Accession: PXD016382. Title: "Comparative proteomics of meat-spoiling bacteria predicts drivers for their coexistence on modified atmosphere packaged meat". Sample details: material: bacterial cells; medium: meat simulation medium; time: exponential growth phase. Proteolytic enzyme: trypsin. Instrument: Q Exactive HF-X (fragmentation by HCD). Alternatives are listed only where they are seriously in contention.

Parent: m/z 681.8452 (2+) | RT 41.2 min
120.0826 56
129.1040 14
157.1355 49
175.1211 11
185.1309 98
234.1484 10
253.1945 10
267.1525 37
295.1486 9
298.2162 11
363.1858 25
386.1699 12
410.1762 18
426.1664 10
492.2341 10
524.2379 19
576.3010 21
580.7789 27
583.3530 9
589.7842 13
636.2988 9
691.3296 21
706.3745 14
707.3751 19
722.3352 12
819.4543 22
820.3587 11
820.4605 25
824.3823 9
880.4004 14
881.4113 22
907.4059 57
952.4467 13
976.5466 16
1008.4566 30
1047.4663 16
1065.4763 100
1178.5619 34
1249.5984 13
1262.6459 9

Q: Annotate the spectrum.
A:
mz,ion
157.1355,a2
175.1211,y1
185.1309,b2
298.2162,b3
363.1858,y3
386.1699,int. DNVG
524.2379,y10-H2O 2+
576.3010,y5
580.7789,y11-H2O 2+
589.7842,y11 2+
691.3296,y6
907.4059,y8
1008.4566,y9
1047.4663,y10-H2O
1065.4763,y10
1178.5619,y11
1249.5984,y12

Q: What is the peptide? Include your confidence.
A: IALGTSEDNVGMR (99%)